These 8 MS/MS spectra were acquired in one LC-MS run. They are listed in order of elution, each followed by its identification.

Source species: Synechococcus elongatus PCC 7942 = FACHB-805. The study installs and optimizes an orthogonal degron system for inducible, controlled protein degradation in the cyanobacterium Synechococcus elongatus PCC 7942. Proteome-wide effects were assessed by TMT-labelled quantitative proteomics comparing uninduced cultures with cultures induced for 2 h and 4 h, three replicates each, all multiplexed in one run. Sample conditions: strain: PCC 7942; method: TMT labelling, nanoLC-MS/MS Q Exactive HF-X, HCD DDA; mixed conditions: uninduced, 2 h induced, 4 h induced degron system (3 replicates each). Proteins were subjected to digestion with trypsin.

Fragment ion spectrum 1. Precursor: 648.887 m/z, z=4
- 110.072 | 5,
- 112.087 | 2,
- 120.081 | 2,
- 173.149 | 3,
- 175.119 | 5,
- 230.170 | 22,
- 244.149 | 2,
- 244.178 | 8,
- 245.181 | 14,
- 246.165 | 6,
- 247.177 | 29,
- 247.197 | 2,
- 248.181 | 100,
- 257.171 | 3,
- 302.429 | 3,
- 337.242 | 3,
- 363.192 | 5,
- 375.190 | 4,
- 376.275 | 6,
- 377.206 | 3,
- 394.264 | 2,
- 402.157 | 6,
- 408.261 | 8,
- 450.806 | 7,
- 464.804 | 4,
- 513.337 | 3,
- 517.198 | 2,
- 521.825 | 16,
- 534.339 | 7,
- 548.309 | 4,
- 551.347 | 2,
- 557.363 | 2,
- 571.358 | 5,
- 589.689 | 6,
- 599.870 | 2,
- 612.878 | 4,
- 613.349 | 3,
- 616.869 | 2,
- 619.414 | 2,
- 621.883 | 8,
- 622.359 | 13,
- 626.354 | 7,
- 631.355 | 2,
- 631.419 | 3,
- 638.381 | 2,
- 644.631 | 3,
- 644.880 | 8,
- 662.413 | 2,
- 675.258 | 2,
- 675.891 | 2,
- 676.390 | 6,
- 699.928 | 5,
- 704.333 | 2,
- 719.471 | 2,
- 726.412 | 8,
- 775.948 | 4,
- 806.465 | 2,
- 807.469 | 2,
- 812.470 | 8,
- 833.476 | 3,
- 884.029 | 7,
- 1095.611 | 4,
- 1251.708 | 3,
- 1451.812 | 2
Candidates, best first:
1. [TMT6plex]-NK[TMT6plex]NINVTVGVSGTGGGFK[TMT6plex]R, very strong, 99%
Mods: a TMT 6/10/11-plex tag on the N-terminus, a TMT 6/10/11-plex tag on K2 and a TMT 6/10/11-plex tag on K18
Source protein: Protein SphX (sphX, P39665)
Location: 60-78
Interpreted peaks:
175.119: y1 +R
1095.611: y9
548.309: y9^2
1251.708: y11 +GV
626.354: y11^2
675.891: y12^2 +V
1451.812: y13 +T
726.412: y13^2
775.948: y14^2 +V
631.355: y17^3 +NIN
408.261: b3^2 +[TMT6plex]-NK[TMT6plex]N
464.804: b4^2 +I
521.825: b5^2 +N
571.358: b6^2 +V
621.883: b7^2 +T
699.928: b9^2 +VG
662.413: y3-NH3
833.476: y6-NH3
612.878: b7-H2O^2
644.631: p-NH3^4
112.087: Imm-R-NH3
120.081: Imm-F
230.170: intact tag
644.880: p-NH3^4 isotope

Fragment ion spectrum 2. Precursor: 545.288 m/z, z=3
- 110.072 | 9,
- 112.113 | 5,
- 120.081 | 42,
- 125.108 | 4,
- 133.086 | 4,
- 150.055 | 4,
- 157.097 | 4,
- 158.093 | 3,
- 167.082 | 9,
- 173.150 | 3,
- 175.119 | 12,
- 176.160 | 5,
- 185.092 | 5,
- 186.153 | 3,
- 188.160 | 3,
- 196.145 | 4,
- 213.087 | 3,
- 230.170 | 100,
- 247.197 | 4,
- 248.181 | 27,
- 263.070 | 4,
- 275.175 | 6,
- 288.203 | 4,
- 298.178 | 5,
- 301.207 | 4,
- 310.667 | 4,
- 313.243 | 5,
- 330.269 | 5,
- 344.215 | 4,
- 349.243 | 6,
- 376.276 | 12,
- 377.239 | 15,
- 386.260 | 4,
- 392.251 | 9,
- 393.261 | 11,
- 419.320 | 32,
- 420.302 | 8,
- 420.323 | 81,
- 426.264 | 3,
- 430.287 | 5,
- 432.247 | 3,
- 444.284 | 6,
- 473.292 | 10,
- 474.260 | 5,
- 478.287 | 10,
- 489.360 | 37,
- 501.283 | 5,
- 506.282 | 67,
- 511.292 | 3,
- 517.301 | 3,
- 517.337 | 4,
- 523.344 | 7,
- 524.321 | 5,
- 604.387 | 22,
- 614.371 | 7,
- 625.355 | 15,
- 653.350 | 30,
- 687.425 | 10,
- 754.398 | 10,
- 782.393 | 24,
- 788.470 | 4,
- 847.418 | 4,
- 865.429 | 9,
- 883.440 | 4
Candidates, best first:
1. [TMT6plex]-FEFETM[Oxidation]DK[TMT6plex]L, very strong, 99%
Mods: a TMT 6/10/11-plex tag on the N-terminus, oxidation on M6 and a TMT 6/10/11-plex tag on K8
Source protein: Ribulose bisphosphate carboxylase large chain (cbbL, Q31NB3)
Location: 464-472
Interpreted peaks:
489.360: y2 +K[TMT6plex]L
604.387: y3 +D
377.239: b1 +[TMT6plex]-F
506.282: b2 +E
653.350: b3 +F
782.393: b4 +E
883.440: b5 +T
687.425: y4-CH4SO
788.470: y5-CH4SO
865.429: b5-H2O
349.243: a1
478.287: a2
625.355: a3
754.398: a4
120.081: Imm-F
230.170: intact tag

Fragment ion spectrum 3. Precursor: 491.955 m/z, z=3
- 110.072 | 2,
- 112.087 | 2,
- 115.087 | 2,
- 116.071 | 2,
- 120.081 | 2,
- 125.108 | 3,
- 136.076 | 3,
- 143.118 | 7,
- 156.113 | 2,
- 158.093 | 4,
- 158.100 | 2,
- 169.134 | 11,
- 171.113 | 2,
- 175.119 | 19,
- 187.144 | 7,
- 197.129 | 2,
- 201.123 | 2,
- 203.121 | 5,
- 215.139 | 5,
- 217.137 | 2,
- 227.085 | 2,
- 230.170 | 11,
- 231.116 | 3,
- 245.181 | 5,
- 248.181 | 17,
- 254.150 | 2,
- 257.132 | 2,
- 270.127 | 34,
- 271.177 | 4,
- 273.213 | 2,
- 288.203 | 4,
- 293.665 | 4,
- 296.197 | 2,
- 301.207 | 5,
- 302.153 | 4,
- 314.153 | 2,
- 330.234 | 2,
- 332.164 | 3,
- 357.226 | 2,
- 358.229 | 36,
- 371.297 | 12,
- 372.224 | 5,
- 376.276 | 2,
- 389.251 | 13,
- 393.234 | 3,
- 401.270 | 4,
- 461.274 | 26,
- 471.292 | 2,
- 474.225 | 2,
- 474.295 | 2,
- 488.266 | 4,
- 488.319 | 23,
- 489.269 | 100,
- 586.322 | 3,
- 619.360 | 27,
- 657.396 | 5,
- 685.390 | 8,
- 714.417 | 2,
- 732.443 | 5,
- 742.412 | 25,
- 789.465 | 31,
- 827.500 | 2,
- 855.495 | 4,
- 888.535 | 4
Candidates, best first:
1. [TMT6plex]-AGMPVGLMVTLR, very strong, 99%
Mods: a TMT 6/10/11-plex tag on the N-terminus
Source protein: Large ribosomal subunit protein uL5 (rplE, Q31L19)
Location: 80-91
Interpreted peaks:
175.119: y1 +R
288.203: y2 +L
389.251: y3 +T
488.319: y4 +V
619.360: y5 +M
732.443: y6 +L
789.465: y7 +G
888.535: y8 +V
301.207: b1 +[TMT6plex]-A
358.229: b2 +G
489.269: b3 +M
586.322: b4 +P
685.390: b5 +V
742.412: b6 +G
855.495: b7 +L
158.093: y1-NH3
271.177: y2-NH3
372.224: y3-NH3
471.292: y4-NH3
273.213: a1
330.234: a2
461.274: a3
657.396: a5
714.417: a6
827.500: a7
143.118: internal-GL-CO
169.134: internal-PV-CO
171.113: internal-GL
187.144: internal-TL-CO
197.129: internal-PV
201.123: internal-VT
203.121: internal-MV-CO
215.139: internal-TL
231.116: internal-MV
254.150: internal-PVG
302.153: internal-GLM
314.153: internal-MVT-H2O
332.164: internal-MVT
112.087: Imm-R-NH3
230.170: intact tag

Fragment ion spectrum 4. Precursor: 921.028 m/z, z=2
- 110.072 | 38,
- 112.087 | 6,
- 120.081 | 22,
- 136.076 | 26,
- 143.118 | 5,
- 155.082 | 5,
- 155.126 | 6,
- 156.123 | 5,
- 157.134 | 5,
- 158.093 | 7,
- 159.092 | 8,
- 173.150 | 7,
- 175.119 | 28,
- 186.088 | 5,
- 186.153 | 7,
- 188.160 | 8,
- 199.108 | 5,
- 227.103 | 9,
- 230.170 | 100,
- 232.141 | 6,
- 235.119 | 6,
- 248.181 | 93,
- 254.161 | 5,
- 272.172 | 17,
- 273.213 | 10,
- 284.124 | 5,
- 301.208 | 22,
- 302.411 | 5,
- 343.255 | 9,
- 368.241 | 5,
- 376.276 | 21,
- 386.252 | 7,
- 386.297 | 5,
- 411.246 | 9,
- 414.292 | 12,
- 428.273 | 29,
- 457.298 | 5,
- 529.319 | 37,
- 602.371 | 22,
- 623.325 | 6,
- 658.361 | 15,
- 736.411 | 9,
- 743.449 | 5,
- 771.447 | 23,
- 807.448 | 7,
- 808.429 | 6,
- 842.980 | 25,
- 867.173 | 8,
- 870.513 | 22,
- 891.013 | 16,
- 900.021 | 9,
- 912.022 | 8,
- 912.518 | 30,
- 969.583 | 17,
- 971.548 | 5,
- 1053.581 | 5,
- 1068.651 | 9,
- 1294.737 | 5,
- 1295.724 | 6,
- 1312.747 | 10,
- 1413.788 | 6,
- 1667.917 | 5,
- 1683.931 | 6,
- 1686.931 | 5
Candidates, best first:
1. [TMT6plex]-AIDELVVVVMDRPR, very strong, 99%
Mods: a TMT 6/10/11-plex tag on the N-terminus
Source protein: D-fructose 1,6-bisphosphatase class 2/sedoheptulose 1,7-bisphosphatase (Synpcc7942_0505, Q31QY2)
Location: 165-178
Interpreted peaks:
175.119: y1 +R
272.172: y2 +P
428.273: y3 +R
971.548: y8
1312.747: y11 +ELV
301.208: b1 +[TMT6plex]-A
414.292: b2 +I
529.319: b3 +D
658.361: b4 +E
771.447: b5 +L
870.513: b6 +V
969.583: b7 +V
1068.651: b8 +V
1413.788: b11 +VMD
158.093: y1-NH3
254.161: y2-H2O
411.246: y3-NH3
1053.581: y9-NH3
1294.737: y11-H2O
1295.724: y11-NH3
273.213: a1
386.297: a2
743.449: a5
912.022: p-H2O^2
912.518: p-NH3^2
112.087: Imm-R-NH3
230.170: intact tag

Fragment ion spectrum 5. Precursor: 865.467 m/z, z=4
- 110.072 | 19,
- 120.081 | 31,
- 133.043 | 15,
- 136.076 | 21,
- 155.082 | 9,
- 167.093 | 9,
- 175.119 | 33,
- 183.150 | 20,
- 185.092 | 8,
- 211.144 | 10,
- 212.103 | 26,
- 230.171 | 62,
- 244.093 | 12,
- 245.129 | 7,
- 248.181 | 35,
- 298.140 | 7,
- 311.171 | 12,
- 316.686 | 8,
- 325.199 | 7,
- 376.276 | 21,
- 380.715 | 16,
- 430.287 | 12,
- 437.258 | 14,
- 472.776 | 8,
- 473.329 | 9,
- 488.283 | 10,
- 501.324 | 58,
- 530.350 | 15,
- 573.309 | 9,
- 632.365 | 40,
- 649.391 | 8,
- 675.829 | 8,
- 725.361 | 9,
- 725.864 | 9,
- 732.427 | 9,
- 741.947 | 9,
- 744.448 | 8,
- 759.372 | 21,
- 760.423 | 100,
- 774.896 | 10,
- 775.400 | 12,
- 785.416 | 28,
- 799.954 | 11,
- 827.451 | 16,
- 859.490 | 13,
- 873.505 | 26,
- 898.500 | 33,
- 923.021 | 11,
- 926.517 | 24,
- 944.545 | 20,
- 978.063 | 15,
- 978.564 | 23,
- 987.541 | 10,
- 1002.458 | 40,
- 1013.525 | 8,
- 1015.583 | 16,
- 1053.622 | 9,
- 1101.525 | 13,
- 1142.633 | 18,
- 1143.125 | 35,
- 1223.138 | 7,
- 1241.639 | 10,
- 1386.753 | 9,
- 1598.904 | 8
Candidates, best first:
1. [TMT6plex]-SIAMQIAAC[Carbamidomethyl]PNVEFVK[TMT6plex]VEDIPAEIAER, very strong, 99%
Mods: a TMT 6/10/11-plex tag on the N-terminus, carbamidomethylation on C9 and a TMT 6/10/11-plex tag on K16
Source protein: Elongation factor Ts (tsf, Q31K58)
Location: 97-123
Interpreted peaks:
175.119: y1 +R
488.283: y4 +IAE
785.416: y7 +PAE
898.500: y8 +I
1013.525: y9 +D
1241.639: y11 +VE
1598.904: y12 +K[TMT6plex]
799.954: y12^2
923.021: y14^2 +FV
987.541: y15^2 +E
1142.633: y18^2 +PNV
430.287: b2 +[TMT6plex]-SI
501.324: b3 +A
632.365: b4 +M
760.423: b5 +Q
873.505: b6 +I
944.545: b7 +A
1015.583: b8 +A
473.329: a3
732.427: a5
183.150: internal-IP-CO
211.144: internal-IP
212.103: internal-PN
298.140: internal-PAE
311.171: internal-PNV
120.081: Imm-F
133.043: Imm-C(cam)
230.171: intact tag
1143.125: y18^2 isotope

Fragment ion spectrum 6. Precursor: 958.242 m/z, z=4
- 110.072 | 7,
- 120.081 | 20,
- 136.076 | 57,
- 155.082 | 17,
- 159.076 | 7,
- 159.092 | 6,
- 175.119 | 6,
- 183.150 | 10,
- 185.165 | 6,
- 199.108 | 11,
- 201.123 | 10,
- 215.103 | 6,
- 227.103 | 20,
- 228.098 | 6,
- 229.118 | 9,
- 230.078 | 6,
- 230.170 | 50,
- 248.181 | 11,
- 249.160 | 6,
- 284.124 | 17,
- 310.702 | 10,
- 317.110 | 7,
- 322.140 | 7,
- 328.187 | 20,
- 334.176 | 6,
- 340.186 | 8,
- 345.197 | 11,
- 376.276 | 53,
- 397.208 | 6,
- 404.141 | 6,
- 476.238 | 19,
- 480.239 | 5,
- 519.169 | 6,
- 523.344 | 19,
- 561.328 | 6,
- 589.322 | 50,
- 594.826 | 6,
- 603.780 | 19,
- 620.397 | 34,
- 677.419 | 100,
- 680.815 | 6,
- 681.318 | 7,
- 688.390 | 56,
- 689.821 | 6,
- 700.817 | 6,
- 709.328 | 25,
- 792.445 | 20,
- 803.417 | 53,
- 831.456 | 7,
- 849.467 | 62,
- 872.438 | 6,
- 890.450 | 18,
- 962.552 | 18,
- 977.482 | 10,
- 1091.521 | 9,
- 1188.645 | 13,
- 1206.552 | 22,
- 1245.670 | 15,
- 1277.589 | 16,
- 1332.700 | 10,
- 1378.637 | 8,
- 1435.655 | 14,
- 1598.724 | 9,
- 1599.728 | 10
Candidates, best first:
1. [TMT6plex]-DMIVDSSNDATGYIVDLLSGTTSGPELGDGPFK[TMT6plex], strong, 90%
Mods: a TMT 6/10/11-plex tag on the N-terminus and a TMT 6/10/11-plex tag on K33
Source protein: Beta-lactamase class A catalytic domain-containing protein (Synpcc7942_0826, Q31Q11)
Location: 108-140
Interpreted peaks:
376.276: y1 +K[TMT6plex]
523.344: y2 +F
620.397: y3 +P
310.702: y3^2
677.419: y4 +G
792.445: y5 +D
849.467: y6 +G
962.552: y7 +L
1188.645: y9 +PE
594.826: y9^2
1245.670: y10 +G
1332.700: y11 +S
345.197: b1 +[TMT6plex]-D
476.238: b2 +M
589.322: b3 +I
688.390: b4 +V
803.417: b5 +D
890.450: b6 +S
977.482: b7 +S
1091.521: b8 +N
1206.552: b9 +D
1277.589: b10 +A
1378.637: b11 +T
1435.655: b12 +G
1598.724: b13 +Y
831.456: y6-H2O
872.438: b6-H2O
561.328: a3
155.082: internal-GP
159.076: internal-TG
199.108: internal-PE-CO
201.123: internal-LS
215.103: internal-VD
227.103: internal-PE
229.118: internal-DL
230.078: internal-ND
284.124: internal-GPE
317.110: internal-SND
322.140: internal-TGY
328.187: internal-IVD
334.176: internal-GYI
340.186: internal-PEL
397.208: internal-GPEL
404.141: internal-DSSN
120.081: Imm-F
136.076: Imm-Y
230.170: intact tag
1599.728: b13 isotope

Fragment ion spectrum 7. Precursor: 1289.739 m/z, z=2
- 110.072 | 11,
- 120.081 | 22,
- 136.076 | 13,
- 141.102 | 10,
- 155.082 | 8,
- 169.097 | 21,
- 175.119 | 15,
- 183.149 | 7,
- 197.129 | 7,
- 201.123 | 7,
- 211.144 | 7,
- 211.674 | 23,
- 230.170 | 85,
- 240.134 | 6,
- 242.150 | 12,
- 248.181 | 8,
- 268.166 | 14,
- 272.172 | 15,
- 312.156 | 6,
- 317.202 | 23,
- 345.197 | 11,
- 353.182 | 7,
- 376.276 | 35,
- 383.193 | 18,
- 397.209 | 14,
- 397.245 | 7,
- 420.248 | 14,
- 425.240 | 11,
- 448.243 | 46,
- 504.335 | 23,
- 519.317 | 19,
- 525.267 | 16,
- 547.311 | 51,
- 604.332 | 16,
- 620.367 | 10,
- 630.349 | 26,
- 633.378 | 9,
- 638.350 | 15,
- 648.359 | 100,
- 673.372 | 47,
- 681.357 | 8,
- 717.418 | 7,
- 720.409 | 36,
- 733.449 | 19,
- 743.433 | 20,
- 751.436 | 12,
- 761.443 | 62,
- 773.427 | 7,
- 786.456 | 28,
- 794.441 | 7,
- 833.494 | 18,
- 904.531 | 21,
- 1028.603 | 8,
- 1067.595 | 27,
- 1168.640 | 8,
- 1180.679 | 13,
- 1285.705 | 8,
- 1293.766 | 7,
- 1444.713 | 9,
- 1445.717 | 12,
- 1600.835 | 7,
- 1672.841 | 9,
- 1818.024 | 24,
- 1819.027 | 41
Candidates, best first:
1. [TMT6plex]-SMVTLPGLEQLIYAISEQK[TMT6plex], very strong, 99%
Mods: a TMT 6/10/11-plex tag on the N-terminus and a TMT 6/10/11-plex tag on K19
Interpreted peaks:
376.276: y1 +K[TMT6plex]
504.335: y2 +Q
633.378: y3 +E
720.409: y4 +S
833.494: y5 +I
904.531: y6 +A
1067.595: y7 +Y
1180.679: y8 +I
1293.766: y9 +L
1818.024: y14
317.202: b1 +[TMT6plex]-S
448.243: b2 +M
547.311: b3 +V
648.359: b4 +T
761.443: b5 +L
1028.603: b8 +PGL
1285.705: b10 +EQ
630.349: b4-H2O
743.433: b5-H2O
420.248: a2
519.317: a3
620.367: a4
733.449: a5
155.082: internal-PG
183.149: internal-LP-CO
201.123: internal-VT
211.144: internal-LP
242.150: internal-QL
268.166: internal-LPG
397.209: internal-PGLE
525.267: internal-PGLEQ
638.350: internal-PGLEQL
136.076: Imm-Y
230.170: intact tag
1819.027: y14 isotope

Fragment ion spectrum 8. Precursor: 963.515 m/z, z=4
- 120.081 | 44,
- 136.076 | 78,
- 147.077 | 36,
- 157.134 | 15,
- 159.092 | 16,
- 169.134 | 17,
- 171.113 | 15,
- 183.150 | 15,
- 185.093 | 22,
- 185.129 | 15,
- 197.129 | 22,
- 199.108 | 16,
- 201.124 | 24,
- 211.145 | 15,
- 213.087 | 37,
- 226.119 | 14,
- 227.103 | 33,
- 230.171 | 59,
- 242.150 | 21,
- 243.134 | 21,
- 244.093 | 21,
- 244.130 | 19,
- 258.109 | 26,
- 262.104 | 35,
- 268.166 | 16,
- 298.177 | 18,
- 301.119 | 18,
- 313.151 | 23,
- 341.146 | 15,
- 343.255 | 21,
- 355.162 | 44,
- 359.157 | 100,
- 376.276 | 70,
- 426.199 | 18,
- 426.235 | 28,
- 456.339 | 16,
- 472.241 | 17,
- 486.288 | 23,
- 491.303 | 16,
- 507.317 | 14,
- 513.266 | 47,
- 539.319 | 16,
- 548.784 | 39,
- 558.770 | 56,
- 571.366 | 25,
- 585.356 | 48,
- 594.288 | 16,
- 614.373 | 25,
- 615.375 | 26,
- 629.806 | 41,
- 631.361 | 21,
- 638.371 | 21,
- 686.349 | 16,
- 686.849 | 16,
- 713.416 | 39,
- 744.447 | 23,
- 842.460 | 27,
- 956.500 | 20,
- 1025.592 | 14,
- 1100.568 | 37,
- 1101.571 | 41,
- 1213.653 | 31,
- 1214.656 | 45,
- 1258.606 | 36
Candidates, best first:
1. [TMT6plex]-QQVQENC[Carbamidomethyl]AAIATALSAVIEVPVTPSQLLAM[Oxidation]LPDQ, strong, 90%
Mods: a TMT 6/10/11-plex tag on the N-terminus, carbamidomethylation on C7 and oxidation on M30
Source protein: Uncharacterized protein (Synpcc7942_0013, Q31SC4)
Location: 202-235
Interpreted peaks:
147.077: y1 +Q
262.104: y2 +D
359.157: y3 +P
472.241: y4 +L
486.288: b2 +[TMT6plex]-QQ
585.356: b3 +V
713.416: b4 +Q
842.460: b5 +E
956.500: b6 +N
1258.606: b9 +C[Carbamidomethyl]AA
244.093: y2-H2O
341.146: y3-H2O
226.119: internal-ATA-H2O
244.130: internal-ATA
298.177: internal-PVT
313.151: internal-PSQ
426.235: internal-PSQL
539.319: internal-PSQLL
230.171: intact tag